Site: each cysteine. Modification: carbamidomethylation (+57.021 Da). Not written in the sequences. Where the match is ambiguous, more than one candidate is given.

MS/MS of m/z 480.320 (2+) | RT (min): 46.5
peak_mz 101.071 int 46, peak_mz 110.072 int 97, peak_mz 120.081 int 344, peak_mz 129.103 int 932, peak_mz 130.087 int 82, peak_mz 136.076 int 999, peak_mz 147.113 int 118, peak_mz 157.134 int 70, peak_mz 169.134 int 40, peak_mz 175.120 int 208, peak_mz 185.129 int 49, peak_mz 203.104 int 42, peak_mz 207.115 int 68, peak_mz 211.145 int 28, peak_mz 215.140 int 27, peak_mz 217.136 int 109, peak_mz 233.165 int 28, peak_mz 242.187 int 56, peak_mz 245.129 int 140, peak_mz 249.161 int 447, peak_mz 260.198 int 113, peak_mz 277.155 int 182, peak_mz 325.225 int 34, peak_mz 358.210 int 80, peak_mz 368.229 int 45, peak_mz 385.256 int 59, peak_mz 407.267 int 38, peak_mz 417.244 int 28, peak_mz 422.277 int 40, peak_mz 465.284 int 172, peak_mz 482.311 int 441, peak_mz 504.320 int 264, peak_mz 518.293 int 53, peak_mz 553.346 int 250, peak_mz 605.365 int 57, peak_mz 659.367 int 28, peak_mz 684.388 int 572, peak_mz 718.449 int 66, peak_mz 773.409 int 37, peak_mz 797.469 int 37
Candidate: LKLTPFLK
Certainty: 99%
Also possible: none
PTMs: none; Calculated monoisotopic mass: 958.6215 Da; Matched intensity: 32%; Cleavages seen: 6 of 7; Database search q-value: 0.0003
Peak identities:
120.081: Imm-F
129.103: y1-18
130.087: y1-17
147.113: y1
242.187: b2
260.198: y2
407.267: y3
504.320: y4
605.365: y5
718.449: y6

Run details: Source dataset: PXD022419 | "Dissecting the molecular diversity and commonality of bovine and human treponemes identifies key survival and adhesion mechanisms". The sample: material: cell pellet. The proteins underwent trypsin digestion. Acquired on Q Exactive.